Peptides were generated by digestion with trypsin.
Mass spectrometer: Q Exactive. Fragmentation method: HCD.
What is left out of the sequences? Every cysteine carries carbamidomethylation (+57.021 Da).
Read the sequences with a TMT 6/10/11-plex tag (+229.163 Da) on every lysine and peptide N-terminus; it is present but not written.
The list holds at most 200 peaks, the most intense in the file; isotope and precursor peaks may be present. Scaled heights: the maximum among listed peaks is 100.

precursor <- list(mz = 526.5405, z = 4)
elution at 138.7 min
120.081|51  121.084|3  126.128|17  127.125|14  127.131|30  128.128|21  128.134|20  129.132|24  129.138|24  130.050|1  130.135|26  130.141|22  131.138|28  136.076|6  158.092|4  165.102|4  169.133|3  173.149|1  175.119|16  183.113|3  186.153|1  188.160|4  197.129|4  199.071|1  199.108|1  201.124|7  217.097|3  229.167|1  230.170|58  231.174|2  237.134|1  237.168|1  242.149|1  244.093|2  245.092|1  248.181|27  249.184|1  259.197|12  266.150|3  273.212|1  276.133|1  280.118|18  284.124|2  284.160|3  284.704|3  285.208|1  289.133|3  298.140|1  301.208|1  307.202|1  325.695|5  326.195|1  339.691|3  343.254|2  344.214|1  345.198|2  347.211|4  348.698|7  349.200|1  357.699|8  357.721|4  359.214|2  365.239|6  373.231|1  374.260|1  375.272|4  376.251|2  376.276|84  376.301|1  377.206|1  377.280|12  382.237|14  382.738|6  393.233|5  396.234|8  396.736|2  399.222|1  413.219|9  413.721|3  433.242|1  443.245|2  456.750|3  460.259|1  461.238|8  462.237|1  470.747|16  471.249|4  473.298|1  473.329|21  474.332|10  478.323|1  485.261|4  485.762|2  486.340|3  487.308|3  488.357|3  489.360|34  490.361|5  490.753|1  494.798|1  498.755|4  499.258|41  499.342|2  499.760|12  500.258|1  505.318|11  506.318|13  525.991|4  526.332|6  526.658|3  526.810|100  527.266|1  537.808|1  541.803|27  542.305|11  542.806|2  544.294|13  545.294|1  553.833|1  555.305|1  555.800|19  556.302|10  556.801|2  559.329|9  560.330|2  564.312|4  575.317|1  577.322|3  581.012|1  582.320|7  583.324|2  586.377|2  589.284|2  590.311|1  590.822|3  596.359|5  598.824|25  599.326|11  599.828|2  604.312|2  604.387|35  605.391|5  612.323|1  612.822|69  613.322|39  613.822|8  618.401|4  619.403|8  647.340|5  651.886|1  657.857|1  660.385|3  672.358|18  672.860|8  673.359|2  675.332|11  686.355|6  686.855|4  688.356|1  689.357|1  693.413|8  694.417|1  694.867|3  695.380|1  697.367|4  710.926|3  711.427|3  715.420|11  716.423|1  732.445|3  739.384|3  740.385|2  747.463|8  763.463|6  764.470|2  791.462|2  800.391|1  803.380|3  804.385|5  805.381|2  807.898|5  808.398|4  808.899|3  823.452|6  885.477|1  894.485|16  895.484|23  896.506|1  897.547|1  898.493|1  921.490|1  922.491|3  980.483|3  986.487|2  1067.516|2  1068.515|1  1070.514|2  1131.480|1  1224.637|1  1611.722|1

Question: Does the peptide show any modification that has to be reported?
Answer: Modifications to report: none.

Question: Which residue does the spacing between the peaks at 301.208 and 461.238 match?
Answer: A difference of 160.030 is observed; it matches cysteine (C) with carbamidomethylation, residue mass 160.031.

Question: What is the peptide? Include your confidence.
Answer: ACPRPEGLNFQDLK
Probability correct: 0.99

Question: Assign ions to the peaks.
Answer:
376.276: y1
489.360: y2
604.387: y3
732.445: y4
695.380: y10++
301.208: b1
461.238: b2
357.699: b4++
470.747: b6++
499.258: b7++
555.800: b8++
1224.637: b9
612.822: b9++
686.355: b10++
807.898: b12++
586.377: y3-H2O
715.420: y4-NH3
357.721: y4-H2O++
697.367: b4-NH3
348.698: b4-H2O++
980.483: b7-NH3
604.312: b9-NH3++
273.212: a1
433.242: a2
244.093: int. QD
276.133: int. FQ
284.124: int. PEG
120.081: immonium F
230.170: whole tag
126.128: tag reporter
127.125: tag reporter
127.131: tag reporter
128.128: tag reporter
128.134: tag reporter
129.132: tag reporter
129.138: tag reporter
130.135: tag reporter
130.141: tag reporter
131.138: tag reporter
121.084: immonium F M+1
231.174: whole tag M+1
349.200: b4-H2O++ M+1
377.280: y1 M+1
471.249: b6++ M+1
490.361: y2 M+1
499.760: b7++ M+1
500.258: b7++ M+2
556.302: b8++ M+1
556.801: b8++ M+2
605.391: y3 M+1
613.322: b9++ M+1
613.822: b9++ M+2
686.855: b10++ M+1
716.423: y4-NH3 M+1
808.398: b12++ M+1
808.899: b12++ M+2
Looks chimeric with: EANMPLPGYK, 3+, precursor 526.63. Ions: b3 544.294, y3 596.359, b4 675.332, y4 693.413